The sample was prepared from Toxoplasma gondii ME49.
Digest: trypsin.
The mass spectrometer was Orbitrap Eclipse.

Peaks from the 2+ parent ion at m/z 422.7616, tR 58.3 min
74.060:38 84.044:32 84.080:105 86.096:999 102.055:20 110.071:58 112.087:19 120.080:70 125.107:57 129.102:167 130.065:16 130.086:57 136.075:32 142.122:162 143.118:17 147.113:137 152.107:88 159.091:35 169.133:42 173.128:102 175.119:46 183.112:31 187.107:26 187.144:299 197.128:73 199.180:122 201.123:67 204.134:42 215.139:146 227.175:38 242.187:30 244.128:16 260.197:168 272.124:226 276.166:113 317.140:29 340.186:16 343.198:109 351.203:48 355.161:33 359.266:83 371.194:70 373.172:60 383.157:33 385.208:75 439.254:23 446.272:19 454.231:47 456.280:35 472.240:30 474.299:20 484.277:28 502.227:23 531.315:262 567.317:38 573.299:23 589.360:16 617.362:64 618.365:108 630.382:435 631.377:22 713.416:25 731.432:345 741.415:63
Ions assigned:
74.06	T immonium
84.08	K-NH3 immonium
86.10	L/I immonium
129.10	y1-H2O
130.09	y1-NH3
147.11	y1
173.13	internal TV-CO
183.11	internal TV-H2O
187.14	a2
197.13	b2-H2O
201.12	internal TV
215.14	b2
242.19	y2-H2O
260.20	y2
272.12	internal VGD
359.27	y3
371.19	internal VGDV
373.17	internal TVGD
385.21	internal GDVL
456.28	y4-H2O
474.30	y4
531.32	y5
567.32	b6-H2O
630.38	y6
713.42	y7-H2O
731.43	y7
Sequences that fit:
1. LTVGDVLK (prob. 0.99)
Modifications: none
Chemical formula: C38H69N9O12
Calculated mass: 843.5066 Da
Precursor error: +2.5 ppm
Explained intensity: 70%
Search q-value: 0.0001
Taxon: Toxoplasma gondii
Neutral mass: 843.509 Da
Order taken from the database: none